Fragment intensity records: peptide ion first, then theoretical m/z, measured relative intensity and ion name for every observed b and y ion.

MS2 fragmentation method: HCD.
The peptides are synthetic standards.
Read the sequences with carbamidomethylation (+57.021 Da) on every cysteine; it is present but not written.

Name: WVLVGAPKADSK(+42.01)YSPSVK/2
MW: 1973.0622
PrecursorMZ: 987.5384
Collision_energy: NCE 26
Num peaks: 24
246.181 5 y2
286.155 45 b2
399.239 47 b3
430.266 41 y4
498.307 13 b4
517.298 25 y5
626.366 25 b6
674.859 28 y12++
680.361 6 y6
738.888 30 y14++
788.422 37 y15++
844.965 67 y16++
894.499 14 y17++
937.499 15 y8
1037.578 7 b10
1052.526 7 y9
1123.563 8 y10
1251.658 4 y11
1348.711 100 y12
1419.748 13 y13
1476.769 59 y14
1544.811 23 b14
1575.838 23 y15
1688.922 6 y16

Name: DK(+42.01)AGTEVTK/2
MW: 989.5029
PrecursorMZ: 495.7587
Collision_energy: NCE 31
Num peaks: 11
147.113 16 y1
248.160 18 y2
286.140 27 b2
347.229 9 y3
357.177 8 b3
438.245 14 y8++
476.271 5 y4
577.319 2 y5
634.341 49 y6
705.378 100 y7
875.483 6 y8

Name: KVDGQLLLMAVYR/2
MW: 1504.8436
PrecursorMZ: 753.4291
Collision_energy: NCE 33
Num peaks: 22
175.119 19 y1
228.171 17 b2
338.182 9 y2
343.198 25 b3
400.219 3 b4
437.251 7 y3
508.288 18 y4
528.278 6 b5
639.328 33 y5
641.362 13 b6
752.412 49 y6
754.446 9 b7
865.496 58 y7
867.530 6 b8
978.581 44 y8
998.570 3 b9
1069.607 3 b10
1106.639 12 y9
1163.661 47 y10
1168.676 3 b11
1278.688 100 y11
1377.756 34 y12

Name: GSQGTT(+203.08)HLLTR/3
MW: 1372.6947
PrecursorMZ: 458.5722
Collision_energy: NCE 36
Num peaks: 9
145.061 24 b2
175.119 48 y1
273.119 8 b3
276.167 37 y2
320.200 35 y5++
330.141 11 b4
389.251 73 y3
502.335 100 y4
639.394 82 y5

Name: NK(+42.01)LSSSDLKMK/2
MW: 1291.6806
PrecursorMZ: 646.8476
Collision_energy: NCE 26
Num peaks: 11
147.113 5 y1
278.153 6 y2
285.156 100 b2
398.240 33 b3
485.272 5 b4
519.332 4 y4
589.826 17 y10++
808.423 11 y7
895.455 81 y8
1008.539 91 y9
1146.582 5 b10

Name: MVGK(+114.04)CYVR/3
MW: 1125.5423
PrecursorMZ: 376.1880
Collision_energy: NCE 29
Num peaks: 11
175.119 25 y1
231.116 9 b2
274.187 17 y2
299.144 2 y4++
420.213 28 y5++
437.251 32 y3
448.724 6 y6++
498.258 3 y7++
597.281 100 y4
839.419 16 y5
896.441 14 y6

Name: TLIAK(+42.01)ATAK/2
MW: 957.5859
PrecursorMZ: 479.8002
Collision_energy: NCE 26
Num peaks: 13
147.113 3 y1
215.139 49 b2
218.150 2 y2
319.198 3 y3
328.223 6 b3
372.734 21 y7++
390.235 5 y4
399.260 1 b4
429.276 1 y8++
560.340 15 y5
631.377 58 y6
744.461 100 y7
857.545 2 y8

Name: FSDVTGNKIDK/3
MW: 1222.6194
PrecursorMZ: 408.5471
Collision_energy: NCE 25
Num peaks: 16
147.113 7 y1
235.108 9 b2
262.140 7 y2
337.695 2 y6++
350.135 4 b3
375.224 4 y3
388.219 20 y7++
437.753 23 y8++
449.203 1 b4
495.267 39 y9++
503.319 2 y4
538.783 100 y10++
617.362 3 y5
674.383 18 y6
775.431 37 y7
874.499 5 y8

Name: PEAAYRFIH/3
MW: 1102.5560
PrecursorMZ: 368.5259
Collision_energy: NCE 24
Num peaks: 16
156.077 80 y1
227.103 18 b2
269.161 4 y2
298.140 4 b3
344.674 6 b6++
368.200 5 y5++
403.719 12 y6++
416.229 5 y3
418.208 10 b7++
439.238 89 y7++
474.751 6 b8++
503.759 100 y8++
572.330 4 y4
735.394 7 y5
806.431 13 y6
835.410 6 b7